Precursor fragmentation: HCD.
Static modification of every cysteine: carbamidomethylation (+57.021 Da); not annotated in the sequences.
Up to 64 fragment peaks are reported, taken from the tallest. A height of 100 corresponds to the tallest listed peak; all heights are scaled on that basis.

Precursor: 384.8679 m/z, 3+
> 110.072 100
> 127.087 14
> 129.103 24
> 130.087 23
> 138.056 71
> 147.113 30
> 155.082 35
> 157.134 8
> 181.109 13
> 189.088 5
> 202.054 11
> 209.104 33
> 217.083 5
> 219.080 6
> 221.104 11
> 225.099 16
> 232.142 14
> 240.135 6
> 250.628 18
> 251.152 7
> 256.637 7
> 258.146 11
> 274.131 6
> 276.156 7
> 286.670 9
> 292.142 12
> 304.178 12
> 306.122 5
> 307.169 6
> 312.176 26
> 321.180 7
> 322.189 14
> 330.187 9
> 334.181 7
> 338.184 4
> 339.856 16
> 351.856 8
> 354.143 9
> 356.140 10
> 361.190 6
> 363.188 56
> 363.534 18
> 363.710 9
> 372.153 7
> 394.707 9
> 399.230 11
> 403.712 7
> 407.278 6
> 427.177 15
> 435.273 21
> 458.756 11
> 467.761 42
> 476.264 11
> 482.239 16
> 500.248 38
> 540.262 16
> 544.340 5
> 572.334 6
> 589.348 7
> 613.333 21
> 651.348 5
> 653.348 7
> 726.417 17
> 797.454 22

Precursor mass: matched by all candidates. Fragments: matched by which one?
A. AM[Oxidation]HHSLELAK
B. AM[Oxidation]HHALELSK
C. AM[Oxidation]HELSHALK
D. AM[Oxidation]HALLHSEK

Option D, AM[Oxidation]HALLHSEK.

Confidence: 0.99
Interpreted peaks: imm H at 110.07 | y1-H2O at 129.10 | y1-NH3 at 130.09 | y1 at 147.11 | b2-CH4SO at 155.08 | int(HA-CO) at 181.11 | int(SE-CO) at 189.09 | int(HA) at 209.10 | int(SE) at 217.08 | b2 at 219.08 | int(HS) at 225.10 | y4(2+) at 250.63 | int(LH) at 251.15 | y2-H2O at 258.15 | y2 at 276.16 | b3-CH4SO at 292.14 | y5(2+) at 307.17 | y8(3+) at 312.18 | int(HAL) at 322.19 | int(LHS) at 338.18 | int(HSE) at 354.14 | b3 at 356.14 | y9(3+) at 361.19 | y3 at 363.19 | precursor-CH4SO(3+) at 363.53 | y6(2+) at 363.71 | y7(2+) at 399.23 | b4 at 427.18 | int(HALL) at 435.27 | y8-H2O(2+) at 458.76 | y8(2+) at 467.76 | b5-CH4SO at 476.26 | y4-H2O at 482.24 | y4 at 500.25 | b5 at 540.26 | b6-CH4SO at 589.35 | y5 at 613.33 | b6 at 653.35 | y6 at 726.42 | y7 at 797.45